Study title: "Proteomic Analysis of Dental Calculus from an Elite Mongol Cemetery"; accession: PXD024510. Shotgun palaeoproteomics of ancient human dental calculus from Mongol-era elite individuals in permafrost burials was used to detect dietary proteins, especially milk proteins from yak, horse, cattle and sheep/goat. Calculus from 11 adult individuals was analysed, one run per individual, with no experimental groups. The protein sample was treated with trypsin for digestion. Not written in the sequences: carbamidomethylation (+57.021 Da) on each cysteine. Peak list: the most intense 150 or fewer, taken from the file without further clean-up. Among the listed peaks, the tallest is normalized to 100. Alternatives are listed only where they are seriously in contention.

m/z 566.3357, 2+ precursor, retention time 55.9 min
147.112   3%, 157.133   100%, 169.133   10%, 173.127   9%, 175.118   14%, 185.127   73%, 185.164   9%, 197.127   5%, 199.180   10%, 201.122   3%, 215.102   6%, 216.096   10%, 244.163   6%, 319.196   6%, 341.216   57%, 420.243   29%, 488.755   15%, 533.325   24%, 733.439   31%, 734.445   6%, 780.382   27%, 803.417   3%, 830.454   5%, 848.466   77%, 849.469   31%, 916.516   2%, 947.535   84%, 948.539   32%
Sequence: ALVDSILTATK
Assignment confidence: 0.99
Molecular formula: C50H90N12O17
Calculated mass: 1130.6547 Da
Mass error: +1.9 ppm
Backbone bonds with an ion: 7 of 10
Residues the ladder does not order: A1-L2, S5-I6, A9-T10
Identified fragments: y1 (147.112) | y3 (319.196) | y4 (420.243) | y5 (533.325) | y7 (733.439) | y8 (848.466) | y9 (947.535) | b2 (185.127) | y8-H2O (830.454) | a2 (157.133) | int. SI-CO (173.127) | int. SI (201.122) | int. VD (215.102) | y7 iso1 (734.445) | y8 iso1 (849.469) | y9 iso1 (948.539)